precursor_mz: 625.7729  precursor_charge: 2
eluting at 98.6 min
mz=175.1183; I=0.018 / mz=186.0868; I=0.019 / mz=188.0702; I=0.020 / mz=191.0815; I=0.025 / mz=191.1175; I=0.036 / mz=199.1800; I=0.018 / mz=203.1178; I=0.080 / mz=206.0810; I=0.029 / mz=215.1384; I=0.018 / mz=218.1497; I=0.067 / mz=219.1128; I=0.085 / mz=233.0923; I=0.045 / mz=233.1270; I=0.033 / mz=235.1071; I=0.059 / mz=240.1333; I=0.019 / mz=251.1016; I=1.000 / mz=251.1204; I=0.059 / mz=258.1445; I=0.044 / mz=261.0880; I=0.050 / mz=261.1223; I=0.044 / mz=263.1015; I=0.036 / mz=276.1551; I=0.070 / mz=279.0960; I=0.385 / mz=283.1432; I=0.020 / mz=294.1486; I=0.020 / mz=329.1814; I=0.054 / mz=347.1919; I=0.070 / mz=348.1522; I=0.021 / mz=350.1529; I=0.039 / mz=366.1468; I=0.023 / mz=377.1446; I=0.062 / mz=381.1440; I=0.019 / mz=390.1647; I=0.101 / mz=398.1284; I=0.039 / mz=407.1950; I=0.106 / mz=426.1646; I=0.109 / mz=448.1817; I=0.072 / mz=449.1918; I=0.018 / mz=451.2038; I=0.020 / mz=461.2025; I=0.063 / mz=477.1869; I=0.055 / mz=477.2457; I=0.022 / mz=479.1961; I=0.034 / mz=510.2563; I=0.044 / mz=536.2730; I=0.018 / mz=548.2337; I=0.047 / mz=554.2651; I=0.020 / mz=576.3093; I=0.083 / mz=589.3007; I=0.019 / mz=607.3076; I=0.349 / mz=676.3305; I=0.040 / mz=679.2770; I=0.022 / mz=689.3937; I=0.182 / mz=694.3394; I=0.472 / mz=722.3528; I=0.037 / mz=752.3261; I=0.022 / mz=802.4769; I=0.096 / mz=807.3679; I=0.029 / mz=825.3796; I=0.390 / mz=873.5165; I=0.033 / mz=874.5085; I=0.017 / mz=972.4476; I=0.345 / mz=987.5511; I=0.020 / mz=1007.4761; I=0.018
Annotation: y2 = 218.1497, y3 = 347.1919, y4 = 510.2563, y5 = 607.3076, y6 = 694.3394, y7 = 825.3796, y8 = 972.4476, b2 = 279.0960, b3 = 426.1646, y3-18 = 329.1814, y5-18 = 589.3007, y6-18 = 676.3305, y7-18 = 807.3679, b2-18 = 261.0880, a2 = 251.1016, int PY-28 = 233.1270, int PY = 261.1223, int SPY = 348.1522, int FMS = 366.1468, int PYE = 390.1647, int PYEA = 461.2025, int MSPY = 479.1961
Top candidate: DYFMSPYEAK, 99%
Modifications: none | Formula: C58H79N11O18S | Calculated monoisotopic mass: 1249.5325 Da | Precursor error: -1.0 ppm | Intensity explained: 68% | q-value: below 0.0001 | Precursor neutral mass: 1249.531 Da

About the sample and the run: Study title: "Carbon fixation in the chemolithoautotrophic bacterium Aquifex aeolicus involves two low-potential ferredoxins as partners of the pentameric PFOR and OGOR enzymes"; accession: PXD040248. Derived from Aquifex aeolicus. Experimental condition: strain: VF5; material: cells; medium: SME mineral medium with thiosulfate under H2/CO2; time: late exponential phase; extract: total protein extract (5% SDS), S-Trap digestion. Digest: trypsin. Run on Q Exactive, fragmented with HCD.